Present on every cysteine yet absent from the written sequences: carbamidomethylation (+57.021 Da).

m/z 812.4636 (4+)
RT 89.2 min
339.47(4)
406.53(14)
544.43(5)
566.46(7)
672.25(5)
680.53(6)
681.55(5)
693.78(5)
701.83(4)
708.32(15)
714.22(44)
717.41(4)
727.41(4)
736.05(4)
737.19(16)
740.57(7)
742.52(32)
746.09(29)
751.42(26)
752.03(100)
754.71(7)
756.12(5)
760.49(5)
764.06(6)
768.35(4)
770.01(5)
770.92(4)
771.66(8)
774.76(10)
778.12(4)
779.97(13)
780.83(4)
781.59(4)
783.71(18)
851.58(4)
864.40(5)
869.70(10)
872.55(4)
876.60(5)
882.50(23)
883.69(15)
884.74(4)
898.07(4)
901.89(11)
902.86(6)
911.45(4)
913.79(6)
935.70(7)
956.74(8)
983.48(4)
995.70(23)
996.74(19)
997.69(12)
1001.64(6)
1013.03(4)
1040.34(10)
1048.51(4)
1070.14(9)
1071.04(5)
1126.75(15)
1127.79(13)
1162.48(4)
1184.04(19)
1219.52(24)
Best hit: DGDKTKWGGKGVLKAVGNVNNIIAPAVVKANL [strong, 90%]
Chemical formula: C145H244N42O42; Precursor error: +0.1 ppm; Protein's organism: Schizosaccharomyces pombe; Neutral mass: 3245.825 Da; Residues whose order the peaks leave open: D1-N20, A26-V27, V28-L32
Peaks accounted for: [(714.22, "y7"), (751.42, "b22^3+"), (995.70, "y10"), (882.50, "y9"), (996.74, "y10 M+1"), (1126.75, "b22^2+"), (883.69, "y9 M+1"), (406.53, "y8^2+"), (901.89, "b27^3+"), (1070.14, "b21^2+"), (544.43, "y5"), (1013.03, "b20^2+")]

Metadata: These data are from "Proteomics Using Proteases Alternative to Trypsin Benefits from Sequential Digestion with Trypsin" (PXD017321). Sample organism: Schizosaccharomyces pombe OY26. Sample details: strain: oy26; material: whole cell lysate; extract: in-gel digest with AspN. Digested with Asp-N. The measurements used LTQ Orbitrap Elite as the mass spectrometer and CID for fragmentation. Low-resolution MS/MS; allow 0.5 m/z on fragment masses.